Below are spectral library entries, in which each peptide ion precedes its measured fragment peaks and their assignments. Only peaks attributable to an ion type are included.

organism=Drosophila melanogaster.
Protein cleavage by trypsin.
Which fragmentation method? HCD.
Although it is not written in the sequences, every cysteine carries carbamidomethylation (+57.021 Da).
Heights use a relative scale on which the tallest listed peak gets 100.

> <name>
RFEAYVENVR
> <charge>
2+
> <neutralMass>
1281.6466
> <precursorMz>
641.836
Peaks
136.076 | 100 [imm. Y]
175.120 | 69 [y1]
633.320 | 38 [parent-NH3 2+]
120.081 | 25 [imm. F]
895.434 | 24 [b7]
650.298 | 21 [b5-NH3]
850.444 | 20 [y7]
779.404 | 17 [y6]
102.056 | 14 [imm. E]
979.480 | 14 [y8]
1009.480 | 14 [b8]
1108.545 | 13 [b9]
667.321 | 11 [b5]
Match confidence: firm, 99%

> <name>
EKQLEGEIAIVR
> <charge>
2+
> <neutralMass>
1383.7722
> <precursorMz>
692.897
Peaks
757.459 | 100 [y7]
886.503 | 96 [y8]
999.588 | 87 [y9]
240.135 | 83 [b2-H2O]
1127.646 | 64 [y10]
386.205 | 40 [b3]
571.395 | 24 [y5]
368.194 | 22 [b3-H2O]
175.120 | 21 [y1]
458.311 | 19 [y4]
258.146 | 19 [b2]
1110.623 | 17 [y10-NH3]
274.188 | 12 [y2]
683.890 | 11 [parent-H2O 2+]
242.151 | 10 [int QL]
499.289 | 10 [b4]
555.323 | 10 [y10-H2O 2+]
481.280 | 10 [b4-H2O]
102.056 | 10 [a1]
387.272 | 9 [y3]
700.439 | 8 [y6]
369.178 | 8 [b3-NH3]
101.072 | 8 [imm. Q]
868.491 | 7 [y8-H2O]
1109.629 | 7 [y10-H2O]
610.321 | 6 [b5-H2O]
Match confidence: firm, 99%

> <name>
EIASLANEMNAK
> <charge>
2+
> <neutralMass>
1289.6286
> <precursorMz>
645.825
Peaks
243.135 | 100 [b2]
314.172 | 71 [b3]
977.476 | 54 [y9]
215.140 | 36 [a2]
1048.513 | 17 [y10]
225.124 | 16 [b2-H2O]
286.177 | 9 [a3]
147.113 | 8 [y1]
129.103 | 8 [y1-H2O]
218.151 | 6 [y2]
102.056 | 5 [a1]
130.087 | 5 [y1-NH3]
104.054 | 4 [imm. M]
1030.501 | 3 [y10-H2O]
Match confidence: firm, 99%

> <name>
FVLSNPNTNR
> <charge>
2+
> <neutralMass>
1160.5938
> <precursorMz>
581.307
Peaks
120.081 | 100 [imm. F]
219.150 | 84 [a2]
915.468 | 76 [y8]
601.308 | 74 [y5]
802.384 | 65 [y7]
247.145 | 58 [b2]
175.120 | 31 [y1]
715.352 | 27 [y6]
201.124 | 9 [int LS]
698.324 | 7 [y6-NH3]
183.114 | 7 [int LS-H2O]
373.188 | 6 [y3-NH3]
584.282 | 6 [y5-NH3]
Match confidence: firm, 99%

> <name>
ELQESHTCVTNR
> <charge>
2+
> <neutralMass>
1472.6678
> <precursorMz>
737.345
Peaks
974.453 | 100 [y8]
750.360 | 71 [y6]
101.072 | 67 [imm. Q]
1103.493 | 65 [y9]
887.420 | 63 [y7]
175.120 | 58 [y1]
110.072 | 54 [imm. H]
353.183 | 45 [b3-H2O]
215.140 | 44 [a2]
390.210 | 37 [y3]
649.310 | 32 [y5]
371.192 | 24 [b3]
Match confidence: firm, 99%